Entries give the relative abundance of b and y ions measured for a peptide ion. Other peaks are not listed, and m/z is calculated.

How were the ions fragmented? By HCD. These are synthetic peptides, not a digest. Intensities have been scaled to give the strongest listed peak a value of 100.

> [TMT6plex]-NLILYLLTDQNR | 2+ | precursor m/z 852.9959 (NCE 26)
'175.1190' '14' <y1>
'289.1619' '3' <y2>
'344.2131' '29' <b1>
'417.2205' '100' <y3>
'457.2972' '50' <b2>
'532.2474' '9' <y4>
'570.3813' '65' <b3>
'633.2951' '18' <y5>
'683.4653' '46' <b4>
'746.3792' '22' <y6>
'846.5287' '29' <b5>
'859.4632' '22' <y7>
'959.6127' '30' <b6>
'1022.5266' '35' <y8>
'1072.6968' '20' <b7>
'1135.6106' '48' <y9>
'1173.7445' '8' <b8>
'1248.6947' '28' <y10>
'1288.7714' '43' <b9>
'1361.7787' '12' <y11>
'1416.8300' '2' <b10>
'1530.8729' '4' <b11>

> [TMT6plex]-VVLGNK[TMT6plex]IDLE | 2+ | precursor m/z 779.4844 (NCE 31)
'329.2386' '16' <b1>
'428.3070' '14' <b2>
'535.3604' '8' <b6 2+>
'541.3911' '11' <b3>
'591.9023' '11' <b7 2+>
'598.4125' '2' <b4>
'649.4158' '100' <b8 2+>
'705.9579' '18' <b9 2+>
'712.4555' '2' <b5>
'846.5134' '3' <y5>
'960.5563' '2' <y6>
'1017.5778' '17' <y7>
'1130.6619' '16' <y8>
'1229.7302' '22' <y9>

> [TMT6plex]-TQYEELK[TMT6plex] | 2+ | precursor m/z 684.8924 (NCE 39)
'331.2179' '67' <b1>
'376.2757' '100' <y1>
'459.2765' '55' <b2>
'489.3598' '63' <y2>
'618.4024' '40' <y3>
'622.3398' '30' <b3>
'747.4450' '33' <y4>
'751.3824' '58' <b4>
'880.4250' '70' <b5>
'910.5083' '29' <y5>
'993.5090' '22' <b6>
'1038.5669' '16' <y6>

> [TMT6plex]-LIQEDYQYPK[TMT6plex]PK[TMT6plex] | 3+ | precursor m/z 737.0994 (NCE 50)
'343.2543' '100' <b1>
'376.2757' '24' <y1>
'456.3383' '52' <b2>
'464.3232' '3' <y4 2+>
'473.3285' '85' <y2>
'584.3969' '26' <b3>
'713.4395' '12' <b4>
'828.4664' '61' <b5>
'830.5864' '1' <y3>
'927.6392' '3' <y4>
'991.5298' '6' <b6>
'1119.5884' '4' <b7>

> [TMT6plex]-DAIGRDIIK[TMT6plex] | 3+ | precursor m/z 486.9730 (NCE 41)
'345.1971' '42' <b1>
'371.7241' '15' <b5 2+>
'376.2757' '100' <y1>
'416.2343' '55' <b2>
'429.2375' '54' <b6 2+>
'437.2896' '3' <y5 2+>
'465.8003' '4' <y6 2+>
'485.7796' '10' <b7 2+>
'489.3598' '70' <y2>
'529.3184' '45' <b3>
'542.3217' '6' <b8 2+>
'557.8609' '34' <y8 2+>
'586.3398' '18' <b4>
'602.4438' '21' <y3>
'717.4708' '18' <y4>

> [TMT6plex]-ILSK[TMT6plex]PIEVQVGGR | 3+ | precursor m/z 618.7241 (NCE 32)
'175.1190' '15' <y1>
'289.1619' '6' <y3>
'343.2543' '35' <b1>
'388.2303' '8' <y4>
'450.8178' '100' <b4 2+>
'456.3383' '14' <b2>
'499.3441' '3' <b5 2+>
'516.2889' '5' <y5>
'543.3704' '7' <b3>
'555.8862' '26' <b6 2+>
'615.3573' '28' <y6>
'620.4075' '77' <b7 2+>
'656.4009' '12' <y10 2+>
'669.9417' '30' <b8 2+>
'699.9169' '30' <y11 2+>
'733.9709' '54' <b9 2+>
'744.3999' '13' <y7>
'756.4590' '84' <y12 2+>
'783.5052' '21' <b10 2+>
'812.0159' '13' <b11 2+>
'840.5267' '28' <b12 2+>
'857.4839' '4' <y8>
'954.5367' '62' <y9>